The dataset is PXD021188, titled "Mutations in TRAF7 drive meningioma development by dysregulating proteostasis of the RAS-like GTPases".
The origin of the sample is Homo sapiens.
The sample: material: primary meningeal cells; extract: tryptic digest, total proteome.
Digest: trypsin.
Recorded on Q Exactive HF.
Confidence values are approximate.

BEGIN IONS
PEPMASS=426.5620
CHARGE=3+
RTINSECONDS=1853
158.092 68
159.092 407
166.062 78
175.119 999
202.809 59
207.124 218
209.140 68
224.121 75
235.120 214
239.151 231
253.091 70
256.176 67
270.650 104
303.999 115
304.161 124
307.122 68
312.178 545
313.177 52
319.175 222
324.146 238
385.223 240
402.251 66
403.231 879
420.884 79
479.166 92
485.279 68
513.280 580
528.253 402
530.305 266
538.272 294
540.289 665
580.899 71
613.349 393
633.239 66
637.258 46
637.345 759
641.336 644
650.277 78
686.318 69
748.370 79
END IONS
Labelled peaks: 175.119: y1, 304.161: y2, 403.231: y3, 540.289: y4, 270.650: y4(2+), 637.345: y5, 319.175: y5(2+), 256.176: b2, 385.223: b3, 513.280: b4, 641.336: b5, 158.092: y1-NH3, 748.370: y6-NH3, 239.151: b2-NH3, 420.884: prec-NH3(3+), 207.124: int. PH-CO, 235.120: int. PH
Possible identities: {"VREQQPHVER": 0.99}
Modifications: none
Calculated monoisotopic mass: 1276.6636 Da
Error: +0.4 ppm
Share of listed intensity explained: 63%
Bond coverage: 8 of 9
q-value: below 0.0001
Protein: Protein KHNYN (KHNYN, O15037)
Position in protein: 24-33
Protein's organism: Homo sapiens